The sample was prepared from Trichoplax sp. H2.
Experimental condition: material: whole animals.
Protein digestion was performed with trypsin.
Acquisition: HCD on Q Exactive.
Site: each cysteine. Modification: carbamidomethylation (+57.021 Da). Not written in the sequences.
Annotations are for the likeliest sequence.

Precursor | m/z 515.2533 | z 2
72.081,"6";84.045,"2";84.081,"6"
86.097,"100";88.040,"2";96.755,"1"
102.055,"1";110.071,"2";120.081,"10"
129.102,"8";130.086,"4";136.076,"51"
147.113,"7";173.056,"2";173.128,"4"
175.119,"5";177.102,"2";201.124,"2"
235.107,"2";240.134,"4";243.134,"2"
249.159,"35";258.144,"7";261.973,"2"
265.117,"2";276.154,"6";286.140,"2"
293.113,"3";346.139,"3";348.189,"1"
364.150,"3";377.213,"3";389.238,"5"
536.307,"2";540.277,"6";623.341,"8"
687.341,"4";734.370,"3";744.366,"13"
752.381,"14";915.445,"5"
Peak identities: 86.10 imm(L/I); 136.08 imm(Y); 744.37 y6; 120.08 imm(F); 258.14 a3; 540.28 y4; 175.12 y1; 687.34 y5; 377.21 y3; 286.14 b3; 173.06 b2; 88.04 a1; 265.12 int(YT)
Plausible peptides:
1) DGLGFYTTR - very high
Mods: none; Mass error: -0.6 ppm; Intensity explained: 60%; From protein: enoyl-CoA hydratase (TRIADDRAFT_58079, B3S2M5); Order not fixed by the main ion series: D1-G2
Likely also present: LYESFLEK, 2+, precursor 514.77. Ions: 147.11 y1; 276.15 y2; 389.24 y3; 536.31 y4; 623.34 y5; 752.38 y6; 915.45 y7